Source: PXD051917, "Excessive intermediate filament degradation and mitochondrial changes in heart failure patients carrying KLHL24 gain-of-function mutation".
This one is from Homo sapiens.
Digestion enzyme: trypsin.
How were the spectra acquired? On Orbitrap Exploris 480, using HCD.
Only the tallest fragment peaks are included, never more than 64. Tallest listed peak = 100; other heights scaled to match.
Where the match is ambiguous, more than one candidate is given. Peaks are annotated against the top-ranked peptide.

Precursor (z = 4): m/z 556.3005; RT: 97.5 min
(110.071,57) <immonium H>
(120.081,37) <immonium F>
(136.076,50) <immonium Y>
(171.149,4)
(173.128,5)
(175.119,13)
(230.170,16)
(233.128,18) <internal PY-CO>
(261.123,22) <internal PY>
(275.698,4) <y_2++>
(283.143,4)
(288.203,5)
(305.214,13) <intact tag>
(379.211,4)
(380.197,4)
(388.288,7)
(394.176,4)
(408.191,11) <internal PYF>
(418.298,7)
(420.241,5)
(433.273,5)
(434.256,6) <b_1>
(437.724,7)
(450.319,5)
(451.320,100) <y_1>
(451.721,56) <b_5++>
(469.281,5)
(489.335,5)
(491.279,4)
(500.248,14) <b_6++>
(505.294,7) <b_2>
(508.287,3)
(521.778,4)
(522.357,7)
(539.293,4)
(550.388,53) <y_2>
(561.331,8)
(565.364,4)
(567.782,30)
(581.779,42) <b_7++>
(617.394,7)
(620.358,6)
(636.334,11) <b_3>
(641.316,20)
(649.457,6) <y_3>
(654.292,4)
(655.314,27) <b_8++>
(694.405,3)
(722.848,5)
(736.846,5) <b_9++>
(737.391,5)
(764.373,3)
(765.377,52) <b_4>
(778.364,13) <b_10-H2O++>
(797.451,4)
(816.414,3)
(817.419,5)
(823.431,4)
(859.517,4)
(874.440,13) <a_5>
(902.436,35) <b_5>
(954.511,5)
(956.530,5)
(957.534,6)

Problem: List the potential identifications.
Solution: (tmtpro)-EAMEHPYFYTVVK(tmtpro) (confident, 99%)